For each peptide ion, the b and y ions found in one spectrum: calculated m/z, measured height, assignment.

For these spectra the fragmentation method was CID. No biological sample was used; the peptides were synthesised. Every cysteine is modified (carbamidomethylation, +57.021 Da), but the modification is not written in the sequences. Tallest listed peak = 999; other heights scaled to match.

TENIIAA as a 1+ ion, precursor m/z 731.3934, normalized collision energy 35
<pre>
231.098[20] (b2)
345.140[50] (b3)
458.225[480] (b4)
501.303[40] (y5)
571.309[999] (b5)
630.346[20] (y6)
642.346[759] (b6)
</pre>

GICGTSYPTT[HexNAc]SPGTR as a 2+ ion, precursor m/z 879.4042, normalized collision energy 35
<pre>
331.143[90] (b3)
388.165[80] (b4)
430.241[669] (y4)
461.727[40] (y7²⁺)
489.213[150] (b5)
510.254[50] (y8²⁺)
517.273[460] (y5)
576.245[250] (b6)
685.825[90] (y11²⁺)
714.336[20] (y12²⁺)
739.308[959] (b7)
794.351[170] (y13²⁺)
836.361[130] (b8)
850.893[70] (y14²⁺)
922.448[60] (y7)
937.408[60] (b9)
1019.500[999] (y8)
1182.564[290] (y9)
1241.535[30] (b10)
1269.596[100] (y10)
1328.568[80] (b11)
1427.665[40] (y12)
1583.689[70] (b14)
</pre>

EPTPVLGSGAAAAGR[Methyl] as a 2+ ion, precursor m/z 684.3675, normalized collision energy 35
<pre>
246.156[40] (y2)
317.193[60] (y3)
328.150[10] (b3)
388.230[90] (y4)
459.267[100] (y5)
520.796[400] (y12²⁺)
530.305[50] (y6)
571.320[170] (y13²⁺)
587.326[220] (y7)
619.846[70] (y14²⁺)
637.356[30] (b6)
674.358[170] (y8)
731.379[999] (y9)
844.464[679] (y10)
943.532[20] (y11)
1040.585[130] (y12)
1141.632[10] (y13)
</pre>